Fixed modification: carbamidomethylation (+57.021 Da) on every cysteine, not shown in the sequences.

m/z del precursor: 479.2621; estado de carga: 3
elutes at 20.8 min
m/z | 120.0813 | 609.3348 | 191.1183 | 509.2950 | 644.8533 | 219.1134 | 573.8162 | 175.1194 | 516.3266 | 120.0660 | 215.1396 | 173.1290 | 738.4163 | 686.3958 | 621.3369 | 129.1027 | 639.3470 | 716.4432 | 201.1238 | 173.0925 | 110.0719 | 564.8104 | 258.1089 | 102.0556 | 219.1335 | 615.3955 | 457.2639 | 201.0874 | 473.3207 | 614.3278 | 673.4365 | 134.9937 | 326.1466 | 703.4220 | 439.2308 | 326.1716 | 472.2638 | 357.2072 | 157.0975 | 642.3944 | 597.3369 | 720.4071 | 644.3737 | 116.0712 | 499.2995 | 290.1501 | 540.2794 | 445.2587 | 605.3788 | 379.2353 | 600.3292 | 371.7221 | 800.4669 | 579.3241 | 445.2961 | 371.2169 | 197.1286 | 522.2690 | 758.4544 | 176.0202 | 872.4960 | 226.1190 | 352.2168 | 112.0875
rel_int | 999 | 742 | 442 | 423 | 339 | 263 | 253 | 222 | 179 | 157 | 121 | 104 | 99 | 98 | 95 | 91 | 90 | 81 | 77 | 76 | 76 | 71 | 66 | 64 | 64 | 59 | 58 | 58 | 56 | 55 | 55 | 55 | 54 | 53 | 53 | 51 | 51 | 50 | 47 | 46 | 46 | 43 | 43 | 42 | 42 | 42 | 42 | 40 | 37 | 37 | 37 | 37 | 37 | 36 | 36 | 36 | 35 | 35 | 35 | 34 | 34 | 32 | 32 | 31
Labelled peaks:
m/z 175.1194: y1 +R
m/z 703.4220: y6
m/z 352.2168: y6^2
m/z 509.2950: y10^2
m/z 573.8162: y11^2 +E
m/z 609.3348: y12^2 +A
m/z 644.8533: y13^2 +A
m/z 219.1134: b2 +FA
m/z 290.1501: b3 +A
m/z 371.2169: y3-NH3
m/z 472.2638: y4-NH3
m/z 686.3958: y6-NH3
m/z 872.4960: y8-NH3
m/z 564.8104: y11-H2O^2
m/z 600.3292: y12-H2O^2
m/z 191.1183: a2
m/z 173.0925: internal AE-CO
m/z 173.1290: internal VT-CO
m/z 197.1286: internal TI-H2O
m/z 201.0874: internal AE
m/z 201.1238: internal VT
m/z 215.1396: internal TI
m/z 258.1089: internal AEG
m/z 102.0556: immonium E
m/z 112.0875: immonium R-NH3
m/z 120.0813: immonium F
Best match: FAAEGASVTITGRR
Assignment confidence: confident
Also possible: n/a
Molecular formula: C61H102N20O20 | Precursor error: +4.6 ppm | Share of listed intensity explained: 68% | Species: Candidatus Nitrospira | Measured neutral mass: 1434.764 Da | Residues the ladder does not order: G5-V8, T9-R13

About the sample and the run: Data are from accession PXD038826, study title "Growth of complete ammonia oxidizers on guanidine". Organism: Candidatus Nitrospira inopinata. Proteins were digested with trypsin. The mass spectrometer used was Q Exactive HF, with HCD as the fragmentation method.